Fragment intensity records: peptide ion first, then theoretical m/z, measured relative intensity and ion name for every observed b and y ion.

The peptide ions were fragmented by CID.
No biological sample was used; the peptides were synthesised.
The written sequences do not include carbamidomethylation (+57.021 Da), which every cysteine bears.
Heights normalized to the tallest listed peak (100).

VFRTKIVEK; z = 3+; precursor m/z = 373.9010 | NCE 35
[
147.113|21% y1,
244.658|16% y4++,
247.144|7% b2,
276.155|12% y2,
308.705|3% y5++,
316.698|18% b5++,
359.229|35% y6++,
403.245|5% b3,
422.774|11% b7++,
437.279|34% y7++,
487.295|32% b8++,
488.308|37% y4,
504.293|4% b4,
510.814|100% y8++,
616.403|1% y5,
632.388|22% b5,
745.472|5% b6
]

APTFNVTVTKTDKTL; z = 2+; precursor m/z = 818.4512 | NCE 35
[
361.245|7% y3,
417.213|6% b4,
476.271|4% y4,
503.793|3% y9++,
530.295|3% b10++,
531.256|14% b5,
577.319|10% y5,
610.348|24% y11++,
630.325|24% b6,
638.333|3% b12++,
683.882|1% y12++,
702.380|25% b13++,
705.414|22% y6,
731.372|14% b7,
734.406|10% y13++,
752.904|100% b14++,
782.933|6% y14++,
806.462|25% y7,
830.441|8% b8,
905.530|24% y8,
931.488|7% b9,
1006.578|86% y9,
1059.583|6% b10,
1105.646|36% y10,
1160.631|11% b11,
1219.689|1% y11,
1275.658|28% b12,
1403.753|10% b13
]

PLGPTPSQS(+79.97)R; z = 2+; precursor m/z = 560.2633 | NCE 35
[
211.144|2% b2,
268.166|2% b3,
426.684|1% y7++,
455.195|4% y8++,
466.266|29% b5,
511.737|100% y9++,
654.261|4% y5,
852.361|2% y7,
909.383|5% y8
]

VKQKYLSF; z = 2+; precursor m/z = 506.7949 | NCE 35
[
166.086|11% y1,
228.171|24% b2,
253.118|30% y2,
324.197|2% b5++,
356.229|12% b3,
366.202|5% y3,
380.739|4% b6++,
393.213|2% y6++,
424.255|36% b7++,
457.261|59% y7++,
484.324|22% b4,
529.266|4% y4,
647.388|6% b5,
657.361|21% y5,
760.472|30% b6,
785.419|100% y6,
847.504|12% b7,
913.514|2% y7
]

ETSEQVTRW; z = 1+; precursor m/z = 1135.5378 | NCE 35
[
361.198|2% y2,
447.172|1% b4,
462.246|4% y3,
561.314|5% y4,
575.231|5% b5,
674.299|5% b6,
689.373|70% y5,
775.347|2% b7,
818.416|6% y6,
905.448|16% y7,
931.448|90% b8,
1006.495|100% y8
]

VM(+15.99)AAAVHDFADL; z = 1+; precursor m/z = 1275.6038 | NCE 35
[
460.222|2% b5,
559.291|4% b6,
696.350|18% b7,
717.320|59% y6,
811.377|28% b8,
816.389|17% y7,
887.426|13% y8,
958.463|55% y9,
1029.482|73% b10,
1144.509|100% b11,
1176.535|4% y11
]

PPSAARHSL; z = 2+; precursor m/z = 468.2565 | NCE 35
[
195.113|4% b2,
219.134|2% y2,
282.145|2% b3,
353.182|2% b4,
356.193|5% y3,
359.193|5% b7++,
371.204|8% y7++,
402.709|15% b8++,
419.730|100% y8++,
424.219|1% b5,
512.294|1% y4,
580.320|4% b6,
583.331|5% y5,
654.368|7% y6,
717.379|2% b7,
741.400|18% y7,
838.453|20% y8
]

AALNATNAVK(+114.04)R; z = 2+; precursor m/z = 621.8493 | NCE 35
[
175.119|2% y1,
256.166|9% b3,
351.206|2% y5++,
370.208|16% b4,
401.730|3% y6++,
417.257|75% y2,
437.249|4% y7++,
441.246|33% b5,
494.270|34% y8++,
516.325|54% y3,
534.793|7% b10++,
542.293|45% b6,
550.812|99% y9++,
586.331|26% y10++,
587.362|70% y4,
656.336|10% b7,
701.405|63% y5,
727.373|40% b8,
802.453|100% y6,
826.442|19% b9,
873.490|48% y7,
987.533|32% y8,
1068.580|20% b10,
1100.617|2% y9
]

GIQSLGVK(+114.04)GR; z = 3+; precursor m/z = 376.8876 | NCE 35
[
171.113|13% b2,
232.140|3% y2,
237.643|5% y3++,
287.177|2% y4++,
299.171|4% b3,
315.688|10% y5++,
415.746|18% y7++,
449.261|1% b8++,
474.278|4% y3,
479.775|100% y8++,
499.287|1% b5,
556.309|1% b6,
630.368|1% y5,
655.377|1% b7
]

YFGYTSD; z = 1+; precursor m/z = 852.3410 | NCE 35
[
311.139|32% b2,
322.124|25% y3,
368.160|63% b3,
485.188|26% y4,
531.224|72% b4,
542.209|46% y5,
632.271|100% b5,
689.278|18% y6,
719.304|85% b6
]

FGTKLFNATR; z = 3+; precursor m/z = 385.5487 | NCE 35
[
174.106|1% y3++,
175.119|4% y1,
205.097|13% b2,
231.127|6% y4++,
276.167|18% y2,
304.661|5% y5++,
306.145|5% b3,
347.204|32% y3,
361.203|2% y6++,
404.721|3% b7++,
425.251|7% y7++,
434.240|2% b4,
440.240|2% b8++,
461.247|22% y4,
475.775|76% y8++,
490.764|1% b9++,
504.285|100% y9++,
547.324|3% b5,
608.315|5% y5,
694.392|3% b6,
721.399|5% y6
]

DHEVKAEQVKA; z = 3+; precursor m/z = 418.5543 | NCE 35
[
218.150|6% y2,
253.093|72% b2,
317.218|6% y3,
323.182|11% y6++,
340.672|72% b6++,
382.136|50% b3,
387.229|17% y7++,
405.193|17% b7++,
436.764|61% y8++,
445.277|11% y4,
469.222|11% b8++,
481.204|22% b4,
501.285|100% y9++,
518.757|56% b9++,
574.320|28% y5,
582.804|33% b10++,
609.299|11% b5,
645.357|17% y6,
1036.506|6% b9
]

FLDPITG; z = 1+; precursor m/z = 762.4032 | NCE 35
[
290.171|2% y3,
376.187|4% b3,
387.224|57% y4,
473.239|6% b4,
502.251|22% y5,
586.324|72% b5,
615.335|17% y6,
687.371|100% b6
]

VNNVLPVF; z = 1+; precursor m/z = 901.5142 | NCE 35
[
328.162|11% b3,
362.207|18% y3,
427.230|5% b4,
475.292|18% y4,
540.314|100% b5,
574.360|1% y5,
637.367|3% b6,
688.403|3% y6,
736.435|51% b7
]